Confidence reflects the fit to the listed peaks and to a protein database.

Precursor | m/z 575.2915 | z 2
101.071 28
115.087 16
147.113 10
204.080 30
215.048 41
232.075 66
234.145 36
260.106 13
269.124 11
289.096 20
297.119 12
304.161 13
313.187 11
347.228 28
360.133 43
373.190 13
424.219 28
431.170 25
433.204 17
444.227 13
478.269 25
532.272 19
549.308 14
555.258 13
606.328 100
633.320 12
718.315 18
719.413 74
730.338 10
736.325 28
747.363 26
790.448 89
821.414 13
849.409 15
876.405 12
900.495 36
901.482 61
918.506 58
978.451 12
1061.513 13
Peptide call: AC[Carbamidomethyl]QALGAMLSK
Certainty: almost certain
Modifications: carbamidomethylation on C2
Elemental formula: C47H84N14O15S2
Precursor mass error: +0.2 ppm
Bonds covered: 9 of 10
Neutral mass: 1148.568 Da
Identified fragments: 101.071 imm. Q; 147.113 y1; 204.080 a2; 232.075 b2; 234.145 y2; 260.106 int(GAM); 289.096 int(C[Carbamidomethyl]Q); 313.187 int(QAL); 347.228 y3; 360.133 b3; 373.190 int(LGAM); 431.170 b4; 478.269 y4; 549.308 y5; 606.328 y6; 719.413 y7; 790.448 y8; 900.495 y9-H2O; 901.482 y9-NH3; 918.506 y9; 1061.513 y10-NH3

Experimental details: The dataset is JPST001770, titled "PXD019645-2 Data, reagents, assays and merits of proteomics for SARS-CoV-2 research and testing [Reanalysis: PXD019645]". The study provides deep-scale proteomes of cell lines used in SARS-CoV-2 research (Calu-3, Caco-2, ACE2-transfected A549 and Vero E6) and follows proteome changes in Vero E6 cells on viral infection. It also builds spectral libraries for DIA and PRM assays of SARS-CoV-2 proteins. The sample was digested using trypsin. Instrument | Orbitrap Fusion Lumos.